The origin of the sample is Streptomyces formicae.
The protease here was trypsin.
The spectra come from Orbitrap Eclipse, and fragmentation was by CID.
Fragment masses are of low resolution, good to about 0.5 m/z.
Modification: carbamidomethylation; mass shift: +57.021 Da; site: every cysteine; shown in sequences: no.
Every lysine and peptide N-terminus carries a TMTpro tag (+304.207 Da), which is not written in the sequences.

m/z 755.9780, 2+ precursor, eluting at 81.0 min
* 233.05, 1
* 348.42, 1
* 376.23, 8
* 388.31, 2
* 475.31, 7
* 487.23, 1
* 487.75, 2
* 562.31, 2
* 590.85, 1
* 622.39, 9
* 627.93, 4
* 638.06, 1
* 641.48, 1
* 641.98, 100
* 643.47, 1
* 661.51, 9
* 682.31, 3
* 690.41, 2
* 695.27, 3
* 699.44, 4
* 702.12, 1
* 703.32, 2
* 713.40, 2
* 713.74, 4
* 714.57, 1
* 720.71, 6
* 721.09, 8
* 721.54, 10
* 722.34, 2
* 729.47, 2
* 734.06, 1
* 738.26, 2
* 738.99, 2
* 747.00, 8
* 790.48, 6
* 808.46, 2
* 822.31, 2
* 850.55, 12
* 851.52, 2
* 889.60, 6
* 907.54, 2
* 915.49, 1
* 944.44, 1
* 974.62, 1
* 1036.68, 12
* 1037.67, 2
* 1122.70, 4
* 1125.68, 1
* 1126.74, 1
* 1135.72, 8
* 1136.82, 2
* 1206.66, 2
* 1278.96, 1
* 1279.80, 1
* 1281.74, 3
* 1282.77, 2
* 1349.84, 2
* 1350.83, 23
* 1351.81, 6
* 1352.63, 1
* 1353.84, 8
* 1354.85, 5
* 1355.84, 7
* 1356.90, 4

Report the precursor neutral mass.
M = (m/z − 1.00728) × 2 = 1509.941 Da.

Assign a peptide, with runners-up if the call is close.
AVFVEKPL [confident, 99%]

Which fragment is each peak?
376.23 is b1, 475.31 is b2, 622.39 is b3, 641.98 is b6 2+, 661.51 is y3, 703.32 is b4-H2O, 721.54 is b4, 747.00 is parent-H2O 2+, 790.48 is y4, 850.55 is b5, 851.52 is b5 13C, 889.60 is y5, 1036.68 is y6, 1037.67 is y6 13C, 1135.72 is y7, 1136.82 is y7 13C

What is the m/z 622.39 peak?
Identity of m/z 622.39: b3 - the first 3 residues (AVF), charge 1+.

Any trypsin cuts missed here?
The peptide contains none.